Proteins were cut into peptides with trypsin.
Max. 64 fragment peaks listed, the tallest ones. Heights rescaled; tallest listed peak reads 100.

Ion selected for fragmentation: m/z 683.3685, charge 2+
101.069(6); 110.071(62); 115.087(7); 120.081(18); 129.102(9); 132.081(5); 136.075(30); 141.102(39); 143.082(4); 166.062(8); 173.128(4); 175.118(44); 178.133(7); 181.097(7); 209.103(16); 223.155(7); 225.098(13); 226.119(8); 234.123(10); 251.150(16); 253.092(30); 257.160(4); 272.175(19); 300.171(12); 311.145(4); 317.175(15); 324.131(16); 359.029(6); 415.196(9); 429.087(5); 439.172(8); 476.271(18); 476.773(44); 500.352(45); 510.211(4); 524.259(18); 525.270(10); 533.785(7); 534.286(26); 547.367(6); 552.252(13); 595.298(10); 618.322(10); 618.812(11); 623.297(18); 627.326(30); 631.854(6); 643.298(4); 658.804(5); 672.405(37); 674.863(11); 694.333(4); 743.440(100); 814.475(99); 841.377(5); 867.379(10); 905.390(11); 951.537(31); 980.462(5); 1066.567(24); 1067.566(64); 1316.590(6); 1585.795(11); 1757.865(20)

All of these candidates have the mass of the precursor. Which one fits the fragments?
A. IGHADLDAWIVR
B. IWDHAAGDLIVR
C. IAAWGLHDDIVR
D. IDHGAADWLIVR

Answer: B

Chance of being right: 99%
Interpreted peaks:
175.118  y1+ +R
500.352  y4+ +LIV
672.405  y6+ +GD
743.440  y7+ +A
814.475  y8+ +A
951.537  y9+ +H
476.271  y9++
1066.567  y10+ +D
533.785  y10++
300.171  b2+ +IW
415.196  b3+ +D
552.252  b4+ +H
623.297  b5+ +A
694.333  b6+ +A
257.160  y2-NH3+
525.270  y10-NH3++
618.322  y11-NH3++
272.175  a2+
524.259  a4+
595.298  a5+
674.863  prec-NH3++
115.087  AA-CO internal
143.082  AA internal
209.103  HA internal
225.098  DH-CO internal
253.092  DH internal
324.131  DHA internal
439.172  WDH internal
510.211  WDHA internal
110.071  immonium H